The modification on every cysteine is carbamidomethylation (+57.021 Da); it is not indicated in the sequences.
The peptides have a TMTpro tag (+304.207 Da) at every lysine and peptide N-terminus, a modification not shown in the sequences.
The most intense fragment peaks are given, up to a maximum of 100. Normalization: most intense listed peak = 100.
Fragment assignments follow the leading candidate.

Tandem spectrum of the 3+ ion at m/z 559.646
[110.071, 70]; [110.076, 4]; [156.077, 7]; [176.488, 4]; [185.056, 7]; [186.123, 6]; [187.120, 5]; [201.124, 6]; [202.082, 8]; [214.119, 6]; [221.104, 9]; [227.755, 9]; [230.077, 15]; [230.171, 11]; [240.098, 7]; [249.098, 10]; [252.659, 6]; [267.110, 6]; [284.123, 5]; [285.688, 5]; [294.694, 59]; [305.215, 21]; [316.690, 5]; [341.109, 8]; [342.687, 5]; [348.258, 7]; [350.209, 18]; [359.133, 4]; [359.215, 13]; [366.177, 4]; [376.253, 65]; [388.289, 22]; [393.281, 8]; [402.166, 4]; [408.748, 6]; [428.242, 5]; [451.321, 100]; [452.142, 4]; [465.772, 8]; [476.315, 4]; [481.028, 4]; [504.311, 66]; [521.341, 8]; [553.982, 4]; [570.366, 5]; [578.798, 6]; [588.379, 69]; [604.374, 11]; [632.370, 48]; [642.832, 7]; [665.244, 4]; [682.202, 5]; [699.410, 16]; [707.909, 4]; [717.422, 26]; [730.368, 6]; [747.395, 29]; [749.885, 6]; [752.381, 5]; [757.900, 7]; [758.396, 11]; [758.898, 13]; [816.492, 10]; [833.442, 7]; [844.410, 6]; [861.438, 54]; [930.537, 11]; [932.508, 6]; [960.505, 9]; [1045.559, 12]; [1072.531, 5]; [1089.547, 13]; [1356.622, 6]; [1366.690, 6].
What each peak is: 110.071 (imm. H); 186.123 (int NV-CO); 202.082 (int N[Deamidated]N-CO); 214.119 (int NV); 230.077 (int N[Deamidated]N); 249.098 (int EH-H2O); 267.110 (int EH); 294.694 (y2++); 305.215 (tag ion); 348.258 (a1); 350.209 (y3-H2O++); 359.215 (y3++); 366.177 (int VEH); 376.253 (b1); 408.748 (y4++); 451.321 (y1); 465.772 (y5++); 476.315 (a2); 504.311 (b2); 570.366 (y2-H2O); 578.798 (y7-NH3++); 588.379 (y2); 604.374 (a3); 632.370 (b3); 642.832 (y8-NH3++); 699.410 (y3-H2O); 717.422 (y3); 730.368 (b4-NH3); 747.395 (b4); 816.492 (y4); 833.442 (a5); 844.410 (b5-NH3); 861.438 (b5); 930.537 (y5); 932.508 (a6); 960.505 (b6); 1045.559 (y6); 1072.531 (b7-NH3); 1089.547 (b7)
Leading candidate: AQQN[Deamidated]NVEHK
Match confidence: high, 99%
Alternative assignments: nothing close
Modified residues: deamidation on N4; Chemical formula: C59[13C]14H119N17[15N]4O23; Bonds covered: 8 of 8; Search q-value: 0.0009

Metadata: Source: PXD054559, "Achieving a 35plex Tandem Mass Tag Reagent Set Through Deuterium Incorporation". The sample material stems from Homo sapiens. Sample conditions: material: cells. Protein digestion was performed with trypsin. Dissociation method: HCD.